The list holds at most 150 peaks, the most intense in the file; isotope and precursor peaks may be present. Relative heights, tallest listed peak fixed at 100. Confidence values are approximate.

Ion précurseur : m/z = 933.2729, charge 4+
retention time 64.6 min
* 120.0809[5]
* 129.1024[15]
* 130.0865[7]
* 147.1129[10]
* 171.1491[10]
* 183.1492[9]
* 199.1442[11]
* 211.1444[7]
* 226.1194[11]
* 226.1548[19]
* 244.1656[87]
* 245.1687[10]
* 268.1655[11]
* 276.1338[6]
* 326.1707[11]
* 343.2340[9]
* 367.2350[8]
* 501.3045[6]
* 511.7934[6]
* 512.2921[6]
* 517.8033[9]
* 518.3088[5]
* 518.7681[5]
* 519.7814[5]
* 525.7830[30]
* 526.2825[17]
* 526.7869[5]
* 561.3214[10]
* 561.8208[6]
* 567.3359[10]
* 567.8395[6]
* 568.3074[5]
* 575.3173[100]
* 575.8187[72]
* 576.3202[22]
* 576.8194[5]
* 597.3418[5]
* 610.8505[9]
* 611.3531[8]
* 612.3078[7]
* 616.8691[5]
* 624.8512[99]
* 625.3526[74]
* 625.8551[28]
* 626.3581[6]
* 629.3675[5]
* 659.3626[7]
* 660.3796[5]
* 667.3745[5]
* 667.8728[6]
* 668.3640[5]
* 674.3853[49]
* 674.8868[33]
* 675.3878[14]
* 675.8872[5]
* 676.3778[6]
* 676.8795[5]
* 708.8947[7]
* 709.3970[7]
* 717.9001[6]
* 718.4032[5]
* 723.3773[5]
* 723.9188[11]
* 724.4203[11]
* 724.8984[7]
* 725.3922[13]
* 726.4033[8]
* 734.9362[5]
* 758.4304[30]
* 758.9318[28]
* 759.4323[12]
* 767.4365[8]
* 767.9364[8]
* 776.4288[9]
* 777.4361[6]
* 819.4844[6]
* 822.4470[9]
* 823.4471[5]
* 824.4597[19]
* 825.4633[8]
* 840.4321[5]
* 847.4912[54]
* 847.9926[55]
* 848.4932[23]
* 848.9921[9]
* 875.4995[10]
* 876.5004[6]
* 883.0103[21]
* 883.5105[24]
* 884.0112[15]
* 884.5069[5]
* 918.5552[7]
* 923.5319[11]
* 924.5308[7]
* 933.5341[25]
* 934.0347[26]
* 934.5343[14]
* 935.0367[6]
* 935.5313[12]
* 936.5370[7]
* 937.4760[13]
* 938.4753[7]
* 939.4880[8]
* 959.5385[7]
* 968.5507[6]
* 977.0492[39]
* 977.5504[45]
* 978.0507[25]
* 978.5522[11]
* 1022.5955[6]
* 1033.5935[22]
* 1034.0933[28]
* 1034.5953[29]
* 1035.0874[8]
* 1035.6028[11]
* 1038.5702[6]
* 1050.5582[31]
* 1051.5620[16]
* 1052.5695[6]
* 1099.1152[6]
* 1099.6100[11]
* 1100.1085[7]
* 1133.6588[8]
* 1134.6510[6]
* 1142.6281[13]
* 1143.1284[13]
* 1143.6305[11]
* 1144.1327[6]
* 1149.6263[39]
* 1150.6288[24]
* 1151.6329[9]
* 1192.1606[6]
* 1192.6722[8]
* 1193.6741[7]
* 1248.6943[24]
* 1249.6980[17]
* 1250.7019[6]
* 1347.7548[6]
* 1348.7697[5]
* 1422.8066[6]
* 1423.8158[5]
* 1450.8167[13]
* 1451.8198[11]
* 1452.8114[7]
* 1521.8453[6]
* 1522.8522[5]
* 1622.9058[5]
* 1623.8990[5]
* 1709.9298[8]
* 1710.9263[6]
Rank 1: DPLPGRSDVLVVVVSMLSTAPQPIRNIVFQSAVPK [confident]
Modified residues: none
Theoretical neutral mass: 3729.0651 Da
Share of listed intensity explained: 73%
Bond coverage: 21 of 34
Precursor neutral mass: 3729.062 Da
Order taken from the database: D1-L3, P4-S7, D8-V9, S18-T19, P21-Q22, P23-I27, S31-A32
Ion assignments: 575.3173 (b(11)(2+)), 624.8512 (b(12)(2+)), 244.1656 (y(2)), 625.3526 (b(12)(2+)+i), 575.8187 (b(11)(2+)+i), 847.9926 (y(15)(2+)+i), 847.4912 (y(15)(2+)), 674.3853 (b(13)(2+)), 977.5504 (y(18)(2+)+i), 1149.6263 (b(11)), 977.0492 (y(18)(2+)), 674.8868 (b(13)(2+)+i), 1050.5582 (b(10)), 525.7830 (b(10)(2+)), 1034.5953 (y(19)(2+)+2i), 1034.0933 (y(19)(2+)+i), 625.8551 (b(12)(2+)+2i), 978.0507 (y(18)(2+)+2i), 1248.6943 (b(12)), 883.5105 (y(16)(2+)+i), 1150.6288 (b(11)+i), 848.4932 (y(15)(2+)+2i), 576.3202 (b(11)(2+)+2i), 1033.5935 (y(19)(2+)), 883.0103 (y(16)(2+)), 226.1548 (y(2)-H2O), 526.2825 (b(10)(2+)+i), 1249.6980 (b(12)+i), 1051.5620 (b(10)+i), 129.1024 (y(1)-H2O), 884.0112 (y(16)(2+)+2i), 675.3878 (b(13)(2+)+2i), 1142.6281 (y(21)(2+)), 1143.1284 (y(21)(2+)+i), 937.4760 (b(9)), 978.5522 (y(18)(2+)+3i), 723.9188 (b(14)(2+)), 724.4203 (b(14)(2+)+i), 268.1655 (LPG internal), 1143.6305 (y(21)(2+)+2i), 326.1707 (b(3)), 1099.6100 (y(20)(2+)+i), 226.1194 (PQ internal), 199.1442 (VV internal), 171.1491 (VV-CO internal), 147.1129 (y(1)), 245.1687 (y(2)+i), 875.4995 (y(8)), 343.2340 (y(3)), 848.9921 (y(15)(2+)+3i), 183.1492 (PL-CO internal), 776.4288 (y(7)), 1151.6329 (b(11)+2i), 767.9364 (b(15)(2+)+i), 1192.6722 (y(22)(2+)+i), 767.4365 (b(15)(2+)), 938.4753 (b(9)+i), 612.3078 (PGRSDV internal), 130.0865 (y(1)-NH3), 211.1444 (PL internal), 1100.1085 (y(20)(2+)+2i), 1347.7548 (b(13)), 1099.1152 (y(20)(2+)), 626.3581 (b(12)(2+)+3i), 1250.7019 (b(12)+2i), 1052.5695 (b(10)+2i), 276.1338 (FQ internal), 777.4361 (y(7)+i), 1192.1606 (y(22)(2+)), 1144.1327 (y(21)(2+)+3i), 501.3045 (y(5)), 876.5004 (y(8)+i), 526.7869 (b(10)(2+)+2i), 723.3773 (b(7)), 884.5069 (y(16)(2+)+3i), 120.0809 (immonium F), 629.3675 (y(6)), 576.8194 (b(11)(2+)+3i), 734.9362 (y(13)(2+)), 675.8872 (b(13)(2+)+3i), 1348.7697 (b(13)+i)

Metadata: The material is from Homo sapiens. Digest: trypsin. The fragmentation method was HCD.